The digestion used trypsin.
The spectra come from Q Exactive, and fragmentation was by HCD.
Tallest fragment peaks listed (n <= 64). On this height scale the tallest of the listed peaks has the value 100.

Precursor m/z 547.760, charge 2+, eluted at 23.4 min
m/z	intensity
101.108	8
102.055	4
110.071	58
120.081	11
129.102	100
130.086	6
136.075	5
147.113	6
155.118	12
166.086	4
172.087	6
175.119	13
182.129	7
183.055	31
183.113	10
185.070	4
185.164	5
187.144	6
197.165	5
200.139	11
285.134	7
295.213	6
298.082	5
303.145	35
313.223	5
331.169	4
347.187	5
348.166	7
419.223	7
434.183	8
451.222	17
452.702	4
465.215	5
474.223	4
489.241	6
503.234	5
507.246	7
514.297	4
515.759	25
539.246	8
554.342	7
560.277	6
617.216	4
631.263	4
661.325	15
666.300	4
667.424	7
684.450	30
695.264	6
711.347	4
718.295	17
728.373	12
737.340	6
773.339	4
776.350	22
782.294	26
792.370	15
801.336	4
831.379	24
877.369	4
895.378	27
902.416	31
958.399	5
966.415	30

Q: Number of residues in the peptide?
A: 9 residues long.

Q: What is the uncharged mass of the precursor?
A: That works out to 1093.505 Da: (m/z − 1.00728) × 2.

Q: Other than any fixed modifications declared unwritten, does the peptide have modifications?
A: Yes (oxidation on M6).

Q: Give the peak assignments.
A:
H immonium: 110.07
y2: 303.15
y8-CH4SO: 902.42
y8: 966.42
y7: 895.38
y6: 782.29
p-CH4SO²⁺: 515.76
y7-CH4SO: 831.38
y6-CH4SO: 718.30
b7: 792.37
b7-CH4SO: 728.37
F immonium: 120.08
b2: 200.14
b2-NH3: 183.11
p-NH3²⁺: 539.25
a1: 101.11
y3: 434.18
y2-H2O: 285.13
b2-H2O: 182.13
y5: 695.26
b3-H2O: 295.21
b8²⁺: 465.22
b3: 313.22
y5-CH4SO: 631.26
y7-H2O: 877.37
b5: 514.30
b6²⁺: 331.17
y1: 166.09

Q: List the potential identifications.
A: KALSNM(+15.99)MHF (confidence 0.98)